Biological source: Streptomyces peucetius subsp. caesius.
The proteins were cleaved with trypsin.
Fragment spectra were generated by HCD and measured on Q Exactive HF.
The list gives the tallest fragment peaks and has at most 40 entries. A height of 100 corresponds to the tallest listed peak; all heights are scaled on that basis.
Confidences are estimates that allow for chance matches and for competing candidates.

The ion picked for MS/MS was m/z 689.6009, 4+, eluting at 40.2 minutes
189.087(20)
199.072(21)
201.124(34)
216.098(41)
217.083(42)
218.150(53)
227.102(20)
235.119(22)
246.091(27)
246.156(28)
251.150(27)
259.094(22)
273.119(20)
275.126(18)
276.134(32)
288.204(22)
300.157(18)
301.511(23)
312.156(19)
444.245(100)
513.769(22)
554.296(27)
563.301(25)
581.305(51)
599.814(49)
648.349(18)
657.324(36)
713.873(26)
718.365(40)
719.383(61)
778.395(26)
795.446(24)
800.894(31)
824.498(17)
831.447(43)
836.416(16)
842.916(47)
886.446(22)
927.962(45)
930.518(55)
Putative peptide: LSEEFQLHPEQSTDAIVIHHPEAK
ID confidence: 90%
Runners-up: -
Elemental formula: C122H187N33O40
Theoretical neutral mass: 2754.3613 Da
Error: +4.8 ppm
Explained intensity: 34%
Cleavages seen: 8 of 23
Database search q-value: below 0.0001
Source protein: Methionine synthase (metH, A0ABY6I2M6)
Taxon: Streptomyces peucetius
Measured neutral mass: 2754.374 Da
Ions assigned:
218.15	y2
444.25	y4
581.31	y5
718.37	y6
831.45	y7
930.52	y8
886.45	y16++
201.12	b2
312.16	b3-H2O
300.16	internal DAI